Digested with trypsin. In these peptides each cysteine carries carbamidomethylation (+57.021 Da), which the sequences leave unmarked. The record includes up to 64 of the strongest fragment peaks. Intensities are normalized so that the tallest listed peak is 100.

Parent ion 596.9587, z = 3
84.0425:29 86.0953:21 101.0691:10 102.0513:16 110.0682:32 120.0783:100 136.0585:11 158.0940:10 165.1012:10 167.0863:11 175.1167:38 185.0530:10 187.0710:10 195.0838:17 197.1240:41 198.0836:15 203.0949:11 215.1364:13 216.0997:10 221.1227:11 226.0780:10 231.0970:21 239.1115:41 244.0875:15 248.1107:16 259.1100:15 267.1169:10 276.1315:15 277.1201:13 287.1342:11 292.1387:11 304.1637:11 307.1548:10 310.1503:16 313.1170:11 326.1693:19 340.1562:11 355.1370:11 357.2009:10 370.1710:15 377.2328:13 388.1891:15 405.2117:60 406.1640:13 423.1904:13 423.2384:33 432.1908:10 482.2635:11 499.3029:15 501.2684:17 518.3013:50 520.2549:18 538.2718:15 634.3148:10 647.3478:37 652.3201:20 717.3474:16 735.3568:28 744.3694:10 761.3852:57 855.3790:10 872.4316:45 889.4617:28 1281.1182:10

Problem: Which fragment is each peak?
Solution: 84.0425 [imm E-18] | 86.0953 [imm L/I] | 101.0691 [imm Q] | 110.0682 [a1] | 120.0783 [imm F] | 158.0940 [y1-17] | 175.1167 [y1] | 215.1364 [internal IT] | 216.0997 [internal GGT] | 231.0970 [internal TE] | 239.1115 [b2] | 276.1315 [internal FQ] | 287.1342 [y2-17] | 292.1387 [b3-18] | 304.1637 [y2] | 310.1503 [b3] | 388.1891 [y3-17] | 405.2117 [y3] | 423.2384 [b4] | 501.2684 [y4-17] | 518.3013 [y4] | 520.2549 [b5-18] | 538.2718 [b5] | 634.3148 [b7-18] | 647.3478 [y5] | 652.3201 [b7] | 735.3568 [b8-18] | 744.3694 [y6-17] | 761.3852 [y6] | 872.4316 [y7-17] | 889.4617 [y7]

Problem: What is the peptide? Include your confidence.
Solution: HTAIDGGTFQNEITER, high

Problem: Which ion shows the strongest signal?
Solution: m/z: 120.0783 | Ion: imm F | Description: the immonium ion of phenylalanine

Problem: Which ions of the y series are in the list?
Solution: y1, y2, y3, y4, y5, y6 and y7.

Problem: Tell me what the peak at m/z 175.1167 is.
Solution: m/z 175.1167 is y1: the last residue (R), charge 1+.